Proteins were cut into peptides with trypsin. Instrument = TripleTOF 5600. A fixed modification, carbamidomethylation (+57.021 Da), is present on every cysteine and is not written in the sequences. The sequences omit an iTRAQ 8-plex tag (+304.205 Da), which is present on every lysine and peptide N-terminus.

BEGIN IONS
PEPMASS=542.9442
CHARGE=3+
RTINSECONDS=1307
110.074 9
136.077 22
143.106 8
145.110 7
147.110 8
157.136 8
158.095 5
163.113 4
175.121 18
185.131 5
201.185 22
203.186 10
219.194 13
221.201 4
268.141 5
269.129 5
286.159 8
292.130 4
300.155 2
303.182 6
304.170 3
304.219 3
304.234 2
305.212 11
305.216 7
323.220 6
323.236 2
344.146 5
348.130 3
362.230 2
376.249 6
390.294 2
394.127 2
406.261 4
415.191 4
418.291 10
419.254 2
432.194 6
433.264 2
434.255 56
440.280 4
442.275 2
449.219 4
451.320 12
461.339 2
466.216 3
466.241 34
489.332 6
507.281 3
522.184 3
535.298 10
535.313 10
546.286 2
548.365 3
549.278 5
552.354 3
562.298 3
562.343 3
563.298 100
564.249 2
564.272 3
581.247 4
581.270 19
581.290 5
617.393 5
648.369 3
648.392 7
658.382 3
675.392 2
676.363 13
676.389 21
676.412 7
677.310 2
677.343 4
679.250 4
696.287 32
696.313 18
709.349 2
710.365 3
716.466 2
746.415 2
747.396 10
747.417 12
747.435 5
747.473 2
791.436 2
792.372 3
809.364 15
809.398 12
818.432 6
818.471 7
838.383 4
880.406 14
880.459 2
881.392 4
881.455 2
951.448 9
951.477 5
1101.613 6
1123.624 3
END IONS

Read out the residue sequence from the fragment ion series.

The precursor m/z of 542.9442 at charge 3+ translates to a neutral mass of 1625.811 Da.

y-ion ladder, read starting at the C-terminus, from H2O plus a proton (19.018):
y1 175.121: +156.103 = R
y2 303.182: +128.061 = Q
y3 466.241: +163.059 = Y
y4 581.270: +115.029 = D
y5 696.287: +115.017 = D
y6 809.364: +113.077 = L/I
y7 880.406: +71.042 = A
y8 951.448: +71.042 = A
Remainder from the last y ion to MH+: 675.37 = an open gap

b ladder as read from the N-terminus, with a proton (1.007) as the base:
b1 434.255: +433.248 = E with the terminal +304.21
b2 563.298: +129.043 = E
b3 676.389: +113.091 = L/I
b4 747.417: +71.028 = A
b5 818.471: +71.054 = A

The match is the peptide EEIAALDDYQR. Its calculated mass is 1625.820 Da. These steps cannot tell L from I.

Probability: 0.99
Fragment annotation: 563.298 is b2, 434.255 is b1, 466.241 is y3, 696.287 is y5, 136.077 is imm(Y), 676.389 is b3, 581.270 is y4, 175.121 is y1, 809.364 is y6, 880.406 is y7, 747.417 is b4, 305.212 is tag ion, 535.298 is a2, 951.448 is y8, 648.392 is a3, 818.471 is b5, 432.194 is y7-NH3++, 303.182 is y2, 344.146 is int(LDD), 158.095 is y1-NH3, 185.131 is int(IA), 406.261 is a1, 292.130 is int(YQ), 449.219 is y3-NH3, 658.382 is b3-H2O, 522.184 is int(DDYQ), 300.155 is int(ALD), 394.127 is int(DDY), 564.249 is y4-NH3